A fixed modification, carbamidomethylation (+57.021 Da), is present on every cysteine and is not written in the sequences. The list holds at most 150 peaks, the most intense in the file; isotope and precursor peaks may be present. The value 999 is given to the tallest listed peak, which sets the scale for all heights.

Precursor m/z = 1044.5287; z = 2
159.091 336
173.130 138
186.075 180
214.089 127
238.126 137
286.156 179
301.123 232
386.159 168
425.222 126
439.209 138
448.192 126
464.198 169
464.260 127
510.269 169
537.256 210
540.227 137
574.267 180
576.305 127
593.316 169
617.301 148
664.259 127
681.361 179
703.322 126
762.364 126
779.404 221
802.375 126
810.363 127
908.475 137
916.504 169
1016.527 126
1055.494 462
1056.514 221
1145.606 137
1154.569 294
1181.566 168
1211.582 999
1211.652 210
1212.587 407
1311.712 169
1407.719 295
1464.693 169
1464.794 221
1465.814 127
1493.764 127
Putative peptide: (-17.03)-QIVWNGPVGVFEWEAFAR
Confidence: good, 90%
Modified residues: cyclisation to pyroglutamate on the N-terminus
Chemical formula: C101H138N24O25
Error: +7.8 ppm
Share of listed intensity explained: 40%
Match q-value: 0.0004
Species: Homo sapiens
Measured neutral mass: 2087.043 Da
Assigned peaks:
| m/z | ion |
|---|---|
| 1211.582 | y10 |
| 1055.494 | y8 |
| 1212.587 | y10+i |
| 159.091 | imm(W) |
| 1407.719 | y12 |
| 1154.569 | y9 |
| 510.269 | b4 |
| 593.316 | y5 |
| 464.260 | y4 |
| 762.364 | y6-NH3 |
| 1016.527 | b10-NH3 |

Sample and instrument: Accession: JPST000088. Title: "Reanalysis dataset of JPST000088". Taxon: Homo sapiens. For digestion, trypsin was used. Analysis was carried out on TripleTOF 5600.